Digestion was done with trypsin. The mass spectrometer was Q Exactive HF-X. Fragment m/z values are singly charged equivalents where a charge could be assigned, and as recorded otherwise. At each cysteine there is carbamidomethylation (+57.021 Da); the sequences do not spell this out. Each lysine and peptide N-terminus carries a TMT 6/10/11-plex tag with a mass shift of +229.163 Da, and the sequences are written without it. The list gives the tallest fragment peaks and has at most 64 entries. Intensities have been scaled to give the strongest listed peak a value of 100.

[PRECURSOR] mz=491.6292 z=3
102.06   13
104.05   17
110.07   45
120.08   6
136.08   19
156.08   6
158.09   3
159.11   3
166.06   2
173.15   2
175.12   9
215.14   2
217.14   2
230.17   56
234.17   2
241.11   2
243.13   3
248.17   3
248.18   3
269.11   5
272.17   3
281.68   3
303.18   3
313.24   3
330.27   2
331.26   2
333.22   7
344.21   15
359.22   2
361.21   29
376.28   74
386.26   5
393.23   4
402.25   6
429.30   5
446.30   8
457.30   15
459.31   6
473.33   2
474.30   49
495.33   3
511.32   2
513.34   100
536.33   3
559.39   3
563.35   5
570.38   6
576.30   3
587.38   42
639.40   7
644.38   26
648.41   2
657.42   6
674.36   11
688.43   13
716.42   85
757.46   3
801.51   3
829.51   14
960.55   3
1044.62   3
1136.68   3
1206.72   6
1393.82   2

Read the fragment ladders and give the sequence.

Converting the precursor at m/z 491.6292 (3+) to neutral mass gives 1471.866 Da.

Reading from the C-terminal end, the y series starts at water plus a proton (19.018):
y1 376.28: +357.26 = K(+229.16)
y2 513.34: +137.06 = H
y3 644.38: +131.04 = M
y4 757.46: +113.08 = L/I
From the final y ion to the whole peptide (MH+): 715.41 = a gap, left open

Start at 1.007 (a proton) and follow the b series from the N-terminus:
b1 361.21: +360.20 = M with the terminal +229.16
b2 474.30: +113.09 = L/I
b3 587.38: +113.08 = L/I
b4 716.42: +129.04 = E
b5 829.51: +113.09 = L/I
b6 960.55: +131.04 = M
What remains between the final b ion and the whole peptide (MH+, less water)? 494.31 = possibly H + K(+229.16) (order not shown)

The peptide comes out as MILEIMHK, calculated mass 1471.866 Da. Note that the steps do not separate L from I.

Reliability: very strong, 99%
Ions assigned:
immonium E 102.06
immonium M 104.05
immonium H 110.07
int LE-CO 215.14
whole tag 230.17
int MH-CO 241.11
int LE 243.13
int MH 269.11
a1+ 333.22
b1+ 361.21
y1+ 376.28
a2+ 446.30
b2+ 474.30
y2-H2O+ 495.33
y2+ 513.34
a3+ 559.39
b3+ 587.38
y3+ 644.38
a4+ 688.43
b4+ 716.42
y4+ 757.46
a5+ 801.51
b5+ 829.51
b6+ 960.55